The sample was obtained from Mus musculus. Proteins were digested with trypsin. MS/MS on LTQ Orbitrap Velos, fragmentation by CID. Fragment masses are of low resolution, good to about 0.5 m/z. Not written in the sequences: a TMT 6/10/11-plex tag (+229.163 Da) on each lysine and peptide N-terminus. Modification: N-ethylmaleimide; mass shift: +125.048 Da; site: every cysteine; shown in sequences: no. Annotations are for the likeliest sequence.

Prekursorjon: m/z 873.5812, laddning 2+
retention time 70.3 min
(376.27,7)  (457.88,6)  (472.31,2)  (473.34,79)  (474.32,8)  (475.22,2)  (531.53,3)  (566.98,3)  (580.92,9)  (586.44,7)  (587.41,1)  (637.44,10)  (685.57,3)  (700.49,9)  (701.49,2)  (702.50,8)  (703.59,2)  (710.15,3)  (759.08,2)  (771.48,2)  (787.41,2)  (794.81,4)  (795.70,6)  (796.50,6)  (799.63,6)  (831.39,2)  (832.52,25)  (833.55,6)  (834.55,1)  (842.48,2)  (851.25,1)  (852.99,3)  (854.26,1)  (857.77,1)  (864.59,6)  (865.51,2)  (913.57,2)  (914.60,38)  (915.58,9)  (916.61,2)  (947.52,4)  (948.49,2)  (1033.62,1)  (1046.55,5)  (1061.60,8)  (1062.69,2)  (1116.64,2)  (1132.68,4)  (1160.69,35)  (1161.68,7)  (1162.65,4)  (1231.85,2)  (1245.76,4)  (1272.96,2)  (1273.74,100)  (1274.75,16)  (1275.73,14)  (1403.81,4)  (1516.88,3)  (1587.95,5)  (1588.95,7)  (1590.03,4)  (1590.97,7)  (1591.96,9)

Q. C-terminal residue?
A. Lysine, symbol K.

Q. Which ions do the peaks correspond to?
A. 376.27 -> y1 +K | 473.34 -> y2 +P | 586.44 -> y3 +I | 685.57 -> y4 +V | 832.52 -> y5 +F | 947.52 -> y6 +D | 1046.55 -> y7 +V | 1403.81 -> y8 +K | 702.50 -> y8++ | 700.49 -> b2 +IK | 799.63 -> b3 +V | 914.60 -> b4 +D | 1061.60 -> b5 +F | 1160.69 -> b6 +V | 580.92 -> b6++ | 1273.74 -> b7 +I | 637.44 -> b7++ | 1132.68 -> a6 | 1245.76 -> a7 | 864.59 -> prec-H2O++ | 587.41 -> y3 M+1 | 701.49 -> b2 M+1 | 833.55 -> y5 M+1 | 915.58 -> b4 M+1 | 948.49 -> y6 M+1 | 1062.69 -> b5 M+1 | 1161.68 -> b6 M+1 | 1274.75 -> b7 M+1

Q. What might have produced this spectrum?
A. IKVDFVIPK (confident, 99%)

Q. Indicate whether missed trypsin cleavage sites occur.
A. Missed cleavages: 1; C-terminal to K2.

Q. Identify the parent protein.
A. Cold shock domain-containing protein E1 (Csde1, Q91W50), residues 287 to 295.

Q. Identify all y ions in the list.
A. y1, y2, y3, y4, y5, y6, y7 and y8.